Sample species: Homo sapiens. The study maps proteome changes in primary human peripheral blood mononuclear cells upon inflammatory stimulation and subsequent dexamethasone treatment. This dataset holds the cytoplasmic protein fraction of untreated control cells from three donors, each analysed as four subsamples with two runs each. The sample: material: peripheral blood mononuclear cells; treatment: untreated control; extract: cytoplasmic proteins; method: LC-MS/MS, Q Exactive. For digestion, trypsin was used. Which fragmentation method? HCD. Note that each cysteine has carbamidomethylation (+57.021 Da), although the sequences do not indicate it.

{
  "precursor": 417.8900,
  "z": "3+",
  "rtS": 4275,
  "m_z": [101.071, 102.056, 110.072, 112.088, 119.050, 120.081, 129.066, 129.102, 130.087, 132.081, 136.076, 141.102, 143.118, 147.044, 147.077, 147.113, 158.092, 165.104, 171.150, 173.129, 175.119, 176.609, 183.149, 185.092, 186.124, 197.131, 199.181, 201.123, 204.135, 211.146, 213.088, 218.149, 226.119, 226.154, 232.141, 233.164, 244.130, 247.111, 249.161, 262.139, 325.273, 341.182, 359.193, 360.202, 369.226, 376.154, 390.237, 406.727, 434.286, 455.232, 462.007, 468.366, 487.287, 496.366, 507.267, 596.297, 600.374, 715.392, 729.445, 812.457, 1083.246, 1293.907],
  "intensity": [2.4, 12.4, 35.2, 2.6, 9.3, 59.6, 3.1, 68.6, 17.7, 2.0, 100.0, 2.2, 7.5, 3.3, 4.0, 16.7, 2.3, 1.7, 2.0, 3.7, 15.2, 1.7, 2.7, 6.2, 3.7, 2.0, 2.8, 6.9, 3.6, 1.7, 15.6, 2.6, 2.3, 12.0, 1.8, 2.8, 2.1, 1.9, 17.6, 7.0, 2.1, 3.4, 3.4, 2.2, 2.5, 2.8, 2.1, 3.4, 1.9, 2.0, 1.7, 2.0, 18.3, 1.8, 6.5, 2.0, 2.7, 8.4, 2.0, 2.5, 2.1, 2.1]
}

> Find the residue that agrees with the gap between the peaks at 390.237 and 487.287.
The peaks are 97.050 apart, matching proline (P) with residue mass 97.053.

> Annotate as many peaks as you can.
147.11 = y1 +K, 262.14 = y2 +D, 390.24 = y3 +K, 487.29 = y4 +P, 600.37 = y5 +I, 715.39 = y6 +D, 812.46 = y7 +P, 406.73 = y7(2+), 129.10 = y1-18, 130.09 = y1-17, 244.13 = y2-18, 249.16 = a2, 341.18 = internal PKD, 136.08 = Y immonium

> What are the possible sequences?
YLYPDIPKDK, 90%

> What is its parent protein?
Signal transducer and activator of transcription 4 (STAT4, Q14765), residues 660 to 669.

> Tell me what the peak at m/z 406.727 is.
m/z 406.727 corresponds to y7(2+), i.e. the last 7 residues (PDIPKDK), charge 2+.

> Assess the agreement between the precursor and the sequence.
The computed m/z is 417.8922; the error is therefore -5.2 ppm.

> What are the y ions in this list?
y1, y2, y3, y4, y5, y6 and y7.